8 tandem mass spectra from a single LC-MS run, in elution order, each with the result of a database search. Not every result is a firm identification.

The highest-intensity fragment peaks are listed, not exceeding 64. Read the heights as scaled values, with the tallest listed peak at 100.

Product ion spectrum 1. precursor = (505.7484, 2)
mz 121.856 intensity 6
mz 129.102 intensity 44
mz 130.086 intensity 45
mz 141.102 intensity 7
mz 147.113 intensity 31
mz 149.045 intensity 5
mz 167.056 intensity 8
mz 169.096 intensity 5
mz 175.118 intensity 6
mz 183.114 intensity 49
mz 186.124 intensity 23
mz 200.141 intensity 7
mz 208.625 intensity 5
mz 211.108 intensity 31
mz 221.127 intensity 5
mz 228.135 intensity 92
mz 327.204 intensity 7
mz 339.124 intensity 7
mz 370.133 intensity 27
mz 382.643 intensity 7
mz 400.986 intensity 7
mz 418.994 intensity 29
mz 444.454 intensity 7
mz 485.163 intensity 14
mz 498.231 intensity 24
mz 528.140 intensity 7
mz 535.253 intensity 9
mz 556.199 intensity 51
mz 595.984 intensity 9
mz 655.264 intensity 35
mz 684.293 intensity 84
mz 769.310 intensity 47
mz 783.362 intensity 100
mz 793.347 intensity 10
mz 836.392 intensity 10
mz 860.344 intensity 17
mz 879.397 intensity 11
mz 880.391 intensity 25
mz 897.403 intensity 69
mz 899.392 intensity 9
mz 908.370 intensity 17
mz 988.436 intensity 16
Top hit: LNVADNSGAK, carrying a sodium ion in place of a proton (+21.982 Da) at an undetermined site
Match confidence: 0.90
Other contenders: nothing close
Annotation: 129.10 (y1-H2O), 130.09 (y1-NH3), 147.11 (y1), 200.14 (a2), 211.11 (b2-NH3), 228.14 (b2), 327.20 (b3), 535.25 (b5), 684.29 (y7), 783.36 (y8), 793.35 (b8), 879.40 (y9-H2O), 897.40 (y9)

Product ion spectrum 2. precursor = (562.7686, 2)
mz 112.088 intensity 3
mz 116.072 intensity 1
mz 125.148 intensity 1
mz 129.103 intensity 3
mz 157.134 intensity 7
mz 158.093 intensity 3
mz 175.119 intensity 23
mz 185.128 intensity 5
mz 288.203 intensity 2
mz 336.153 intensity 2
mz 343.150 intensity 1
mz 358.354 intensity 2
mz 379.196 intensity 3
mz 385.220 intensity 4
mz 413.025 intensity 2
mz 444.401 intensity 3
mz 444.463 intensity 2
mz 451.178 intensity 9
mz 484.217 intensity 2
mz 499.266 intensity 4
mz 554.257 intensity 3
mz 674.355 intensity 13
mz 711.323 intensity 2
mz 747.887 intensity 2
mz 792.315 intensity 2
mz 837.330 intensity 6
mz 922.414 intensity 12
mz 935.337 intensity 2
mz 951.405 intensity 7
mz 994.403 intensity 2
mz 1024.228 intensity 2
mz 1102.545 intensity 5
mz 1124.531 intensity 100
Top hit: IAEDGTNNIR + a sodium ion in place of a proton (+21.982 Da) (site open)
Match confidence: 0.90
Other contenders: nothing close
Annotation: 112.09 (R-NH3 immonium), 157.13 (a2), 158.09 (y1-NH3), 175.12 (y1), 185.13 (b2), 288.20 (y2), 336.15 (b3), 385.22 (y3-NH3), 451.18 (b4), 499.27 (y4-NH3), 554.26 (prec-NH3++), 674.36 (y6), 837.33 (b8), 1124.53 (prec)

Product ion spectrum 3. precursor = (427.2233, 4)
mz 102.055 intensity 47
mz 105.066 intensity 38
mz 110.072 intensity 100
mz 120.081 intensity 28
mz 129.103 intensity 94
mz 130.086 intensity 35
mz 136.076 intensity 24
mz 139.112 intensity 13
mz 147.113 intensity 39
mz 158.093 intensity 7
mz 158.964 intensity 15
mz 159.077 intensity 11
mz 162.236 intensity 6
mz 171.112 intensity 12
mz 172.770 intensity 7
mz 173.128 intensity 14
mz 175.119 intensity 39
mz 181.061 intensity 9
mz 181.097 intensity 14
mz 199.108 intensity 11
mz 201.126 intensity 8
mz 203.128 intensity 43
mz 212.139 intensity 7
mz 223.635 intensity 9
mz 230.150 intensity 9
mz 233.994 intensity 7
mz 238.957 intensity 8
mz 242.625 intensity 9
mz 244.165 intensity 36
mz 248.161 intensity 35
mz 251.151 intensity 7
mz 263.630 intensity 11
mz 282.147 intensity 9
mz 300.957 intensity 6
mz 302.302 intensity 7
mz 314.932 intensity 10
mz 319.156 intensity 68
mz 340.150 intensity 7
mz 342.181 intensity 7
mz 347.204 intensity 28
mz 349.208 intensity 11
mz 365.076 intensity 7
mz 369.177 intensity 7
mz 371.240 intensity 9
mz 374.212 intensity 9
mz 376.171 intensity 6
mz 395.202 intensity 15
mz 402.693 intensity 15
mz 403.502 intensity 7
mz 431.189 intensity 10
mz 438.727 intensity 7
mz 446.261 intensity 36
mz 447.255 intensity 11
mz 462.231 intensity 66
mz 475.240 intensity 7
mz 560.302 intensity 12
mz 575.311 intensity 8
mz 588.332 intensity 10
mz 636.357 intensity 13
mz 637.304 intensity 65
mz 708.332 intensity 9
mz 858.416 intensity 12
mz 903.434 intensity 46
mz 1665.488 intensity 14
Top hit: VTHHLSNNIENPTTK at M+1
Match confidence: 0.99
Other contenders: nothing close
Annotation: 102.06 (E immonium), 110.07 (H immonium), 129.10 (y1-H2O), 130.09 (y1-NH3), 147.11 (y1), 173.13 (a2), 201.13 (b2), 223.64 (y4++), 230.15 (y2-H2O), 248.16 (y2), 349.21 (y3), 376.17 (internal THH), 395.20 (b7++), 446.26 (y4), 475.24 (b4), 560.30 (y5), 588.33 (b5), 903.43 (b8)

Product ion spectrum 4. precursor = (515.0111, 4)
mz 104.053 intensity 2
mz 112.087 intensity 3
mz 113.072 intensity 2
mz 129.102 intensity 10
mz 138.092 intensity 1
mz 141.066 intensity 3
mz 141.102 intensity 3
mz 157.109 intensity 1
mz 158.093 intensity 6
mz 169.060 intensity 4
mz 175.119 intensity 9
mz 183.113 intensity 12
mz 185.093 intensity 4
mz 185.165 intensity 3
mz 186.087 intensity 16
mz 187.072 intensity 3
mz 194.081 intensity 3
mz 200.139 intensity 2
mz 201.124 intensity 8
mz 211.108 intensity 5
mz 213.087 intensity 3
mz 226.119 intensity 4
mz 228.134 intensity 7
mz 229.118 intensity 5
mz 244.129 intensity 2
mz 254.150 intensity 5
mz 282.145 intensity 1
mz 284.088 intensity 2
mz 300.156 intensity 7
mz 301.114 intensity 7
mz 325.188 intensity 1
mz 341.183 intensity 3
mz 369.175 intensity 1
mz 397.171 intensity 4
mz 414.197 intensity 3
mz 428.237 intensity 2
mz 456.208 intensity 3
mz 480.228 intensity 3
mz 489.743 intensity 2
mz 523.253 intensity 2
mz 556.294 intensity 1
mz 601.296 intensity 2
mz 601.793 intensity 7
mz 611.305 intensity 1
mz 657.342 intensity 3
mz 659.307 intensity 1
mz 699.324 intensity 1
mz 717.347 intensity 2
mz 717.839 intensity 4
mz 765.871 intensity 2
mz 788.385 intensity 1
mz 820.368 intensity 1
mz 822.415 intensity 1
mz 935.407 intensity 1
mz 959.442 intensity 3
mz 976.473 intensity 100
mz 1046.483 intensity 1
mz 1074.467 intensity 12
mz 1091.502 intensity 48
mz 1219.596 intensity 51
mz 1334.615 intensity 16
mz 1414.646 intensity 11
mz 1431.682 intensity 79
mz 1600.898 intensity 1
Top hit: LNADIVPDKN(deam)GNMTQNRR
Match confidence: 0.95
Other contenders: nothing close
Annotation: 104.05 (M immonium), 112.09 (R-NH3 immonium), 157.11 (y1-H2O), 158.09 (y1-NH3), 175.12 (y1), 185.09 (internal PD-CO), 186.09 (internal NA), 187.07 (internal AD), 200.14 (a2), 201.12 (internal DI-CO), 211.11 (b2-NH3), 213.09 (internal PD), 228.13 (b2), 229.12 (internal DI), 244.13 (internal DK), 282.15 (b3-NH3), 300.16 (internal ADI), 301.11 (internal NAD), 341.18 (internal PDK), 397.17 (b4-NH3), 414.20 (b4), 428.24 (y3-NH3), 456.21 (internal PDKN(deam)), 480.23 (y8-NH3++), 556.29 (y4-NH3), 601.30 (y10-H2O++), 601.79 (y10-NH3++), 657.34 (y5-NH3), 659.31 (y11-NH3++), 765.87 (y13++), 788.39 (y6-NH3), 822.42 (y14++), 959.44 (y8-NH3), 976.47 (y8), 1074.47 (y9-NH3), 1091.50 (y9), 1219.60 (y10), 1334.62 (y11), 1414.65 (y12-NH3), 1431.68 (y12)

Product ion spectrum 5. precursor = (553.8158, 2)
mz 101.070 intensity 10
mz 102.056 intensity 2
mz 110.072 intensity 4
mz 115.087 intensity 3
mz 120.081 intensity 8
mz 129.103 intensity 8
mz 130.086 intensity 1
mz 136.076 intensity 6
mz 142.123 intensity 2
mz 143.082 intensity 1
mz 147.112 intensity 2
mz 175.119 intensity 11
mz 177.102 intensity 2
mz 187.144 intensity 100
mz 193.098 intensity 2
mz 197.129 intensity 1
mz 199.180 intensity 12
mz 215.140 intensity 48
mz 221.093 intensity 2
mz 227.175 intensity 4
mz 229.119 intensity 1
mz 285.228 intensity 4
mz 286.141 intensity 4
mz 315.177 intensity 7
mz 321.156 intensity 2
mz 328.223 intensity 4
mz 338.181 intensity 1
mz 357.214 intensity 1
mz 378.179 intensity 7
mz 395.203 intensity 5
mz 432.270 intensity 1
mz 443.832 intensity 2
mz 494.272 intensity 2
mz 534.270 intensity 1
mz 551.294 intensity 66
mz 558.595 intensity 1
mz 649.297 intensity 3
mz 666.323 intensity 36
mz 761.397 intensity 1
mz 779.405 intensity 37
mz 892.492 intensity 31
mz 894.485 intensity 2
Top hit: TLIIN(deam)GVGYR
Match confidence: 0.99
Other contenders: nothing close
Annotation: 136.08 (Y immonium), 175.12 (y1), 187.14 (a2), 193.10 (internal GY-CO), 197.13 (b2-H2O), 199.18 (internal LI-CO), 215.14 (b2), 221.09 (internal GY), 227.18 (internal LI), 229.12 (internal IN(deam)), 286.14 (internal IN(deam)G), 321.16 (y2-NH3), 328.22 (b3), 338.18 (y2), 378.18 (y3-NH3), 395.20 (y3), 494.27 (y4), 534.27 (y5-NH3), 551.29 (y5), 649.30 (y6-NH3), 666.32 (y6), 779.41 (y7), 892.49 (y8)

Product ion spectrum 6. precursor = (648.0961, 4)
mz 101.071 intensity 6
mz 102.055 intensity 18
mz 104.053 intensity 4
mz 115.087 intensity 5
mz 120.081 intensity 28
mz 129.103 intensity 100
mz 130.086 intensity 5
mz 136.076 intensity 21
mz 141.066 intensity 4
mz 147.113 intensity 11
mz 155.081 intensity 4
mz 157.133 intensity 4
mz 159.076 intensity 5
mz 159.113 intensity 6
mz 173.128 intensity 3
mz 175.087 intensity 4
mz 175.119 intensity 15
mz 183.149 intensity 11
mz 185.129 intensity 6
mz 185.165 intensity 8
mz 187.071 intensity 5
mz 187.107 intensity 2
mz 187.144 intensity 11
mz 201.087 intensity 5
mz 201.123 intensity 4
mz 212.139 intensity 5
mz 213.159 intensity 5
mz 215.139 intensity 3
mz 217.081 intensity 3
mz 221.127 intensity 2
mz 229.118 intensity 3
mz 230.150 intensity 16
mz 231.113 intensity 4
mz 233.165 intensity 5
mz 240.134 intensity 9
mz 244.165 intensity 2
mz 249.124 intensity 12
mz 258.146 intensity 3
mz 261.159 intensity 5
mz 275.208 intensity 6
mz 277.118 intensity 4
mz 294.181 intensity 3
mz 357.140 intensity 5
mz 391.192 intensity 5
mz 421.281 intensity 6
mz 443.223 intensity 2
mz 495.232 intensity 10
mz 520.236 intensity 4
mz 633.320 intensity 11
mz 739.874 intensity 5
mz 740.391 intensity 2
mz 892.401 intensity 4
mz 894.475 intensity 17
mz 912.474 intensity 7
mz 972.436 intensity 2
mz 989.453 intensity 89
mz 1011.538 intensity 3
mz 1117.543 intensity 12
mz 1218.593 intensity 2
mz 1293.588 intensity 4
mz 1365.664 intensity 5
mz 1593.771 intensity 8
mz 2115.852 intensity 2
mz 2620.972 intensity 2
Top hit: ADQKPITASVVLFTKPGSDIETDR at M+1
Match confidence: 0.99
Other contenders: nothing close
Annotation: 101.07 (Q immonium), 102.06 (E immonium), 120.08 (F immonium), 159.08 (a2), 175.12 (y1), 187.07 (b2), 240.13 (internal ASV-H2O), 258.15 (internal ASV), 357.14 (internal PGSD), 391.19 (y3), 443.22 (b4), 495.23 (y9++), 520.24 (y4), 633.32 (y5), 739.87 (y13++), 892.40 (y8), 894.48 (b9-H2O), 912.47 (b9), 972.44 (y9-NH3), 989.45 (y9), 1011.54 (b10), 1117.54 (y10), 1218.59 (y11), 1365.66 (y12)

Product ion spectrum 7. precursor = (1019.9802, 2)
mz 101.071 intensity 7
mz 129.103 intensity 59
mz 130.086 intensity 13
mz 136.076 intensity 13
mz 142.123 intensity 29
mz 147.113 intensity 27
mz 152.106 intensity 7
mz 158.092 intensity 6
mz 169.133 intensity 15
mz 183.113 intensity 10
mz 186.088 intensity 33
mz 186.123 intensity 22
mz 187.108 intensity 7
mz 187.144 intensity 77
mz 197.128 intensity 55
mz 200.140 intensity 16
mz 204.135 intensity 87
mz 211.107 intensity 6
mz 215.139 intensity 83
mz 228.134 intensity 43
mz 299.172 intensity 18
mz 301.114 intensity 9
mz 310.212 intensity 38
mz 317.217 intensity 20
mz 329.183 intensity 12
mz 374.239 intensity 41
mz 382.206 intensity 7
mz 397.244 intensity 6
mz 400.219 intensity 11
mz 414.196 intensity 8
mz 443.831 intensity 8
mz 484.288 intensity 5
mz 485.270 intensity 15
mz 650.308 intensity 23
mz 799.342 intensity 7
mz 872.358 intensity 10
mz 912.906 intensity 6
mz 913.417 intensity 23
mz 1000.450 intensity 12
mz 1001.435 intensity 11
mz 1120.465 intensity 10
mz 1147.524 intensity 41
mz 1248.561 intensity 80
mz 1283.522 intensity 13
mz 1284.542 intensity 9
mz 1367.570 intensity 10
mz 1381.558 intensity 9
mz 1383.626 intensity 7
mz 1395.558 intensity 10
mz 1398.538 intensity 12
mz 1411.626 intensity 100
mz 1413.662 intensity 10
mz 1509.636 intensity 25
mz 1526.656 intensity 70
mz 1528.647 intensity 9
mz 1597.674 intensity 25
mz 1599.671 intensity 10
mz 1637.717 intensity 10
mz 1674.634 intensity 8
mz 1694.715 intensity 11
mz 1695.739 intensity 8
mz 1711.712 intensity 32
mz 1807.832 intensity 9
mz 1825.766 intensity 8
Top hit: no confident match

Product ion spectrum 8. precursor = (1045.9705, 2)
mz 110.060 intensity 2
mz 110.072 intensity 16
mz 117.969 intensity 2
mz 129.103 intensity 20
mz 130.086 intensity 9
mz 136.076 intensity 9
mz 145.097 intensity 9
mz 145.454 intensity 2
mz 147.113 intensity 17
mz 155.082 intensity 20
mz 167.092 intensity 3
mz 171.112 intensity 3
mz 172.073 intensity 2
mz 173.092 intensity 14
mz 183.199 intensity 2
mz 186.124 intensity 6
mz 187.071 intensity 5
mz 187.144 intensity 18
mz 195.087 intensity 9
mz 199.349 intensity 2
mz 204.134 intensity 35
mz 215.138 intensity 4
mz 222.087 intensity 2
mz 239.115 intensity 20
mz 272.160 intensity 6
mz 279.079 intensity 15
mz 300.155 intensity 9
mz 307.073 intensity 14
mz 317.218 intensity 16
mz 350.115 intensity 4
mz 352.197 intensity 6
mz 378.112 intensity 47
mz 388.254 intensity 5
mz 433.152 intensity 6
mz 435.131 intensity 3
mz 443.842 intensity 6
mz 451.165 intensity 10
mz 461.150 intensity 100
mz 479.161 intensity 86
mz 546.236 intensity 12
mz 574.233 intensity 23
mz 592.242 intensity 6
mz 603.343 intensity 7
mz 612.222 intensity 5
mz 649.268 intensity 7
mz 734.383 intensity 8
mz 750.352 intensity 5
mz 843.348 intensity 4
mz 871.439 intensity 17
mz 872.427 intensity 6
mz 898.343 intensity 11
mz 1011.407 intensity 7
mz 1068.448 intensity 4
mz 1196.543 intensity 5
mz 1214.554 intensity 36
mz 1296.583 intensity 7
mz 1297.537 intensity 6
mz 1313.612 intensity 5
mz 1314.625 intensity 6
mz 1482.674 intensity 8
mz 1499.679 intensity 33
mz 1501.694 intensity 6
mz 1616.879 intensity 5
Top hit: C(pyrocam)YATIGEVGNGDHMNTALGK
Match confidence: 0.75
Other contenders: something unlisted 0.25
Annotation: 110.07 (H immonium), 129.10 (y1-H2O), 130.09 (y1-NH3), 136.08 (Y immonium), 145.10 (internal AT-CO), 147.11 (y1), 155.08 (internal AT-H2O), 171.11 (internal IG), 172.07 (internal GN), 173.09 (internal AT), 186.12 (y2-H2O), 187.07 (internal GE), 187.14 (internal TI-CO), 204.13 (y2), 215.14 (internal TI), 272.16 (internal TIG), 279.08 (a2), 300.16 (internal IGE), 307.07 (b2), 317.22 (y3), 350.12 (a3), 378.11 (b3), 388.25 (y4), 451.17 (a4), 461.15 (b4-H2O), 479.16 (b4), 574.23 (b5-H2O), 592.24 (b5), 603.34 (y6), 649.27 (b6), 734.38 (y7), 750.35 (y15++), 843.35 (b16-H2O++), 871.44 (y8), 1196.54 (y12-H2O), 1214.55 (y12), 1296.58 (y13-NH3), 1313.61 (y13), 1314.63 (y13 iso1), 1482.67 (y15-NH3), 1499.68 (y15)

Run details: Digestion was done with trypsin. Run on Q Exactive.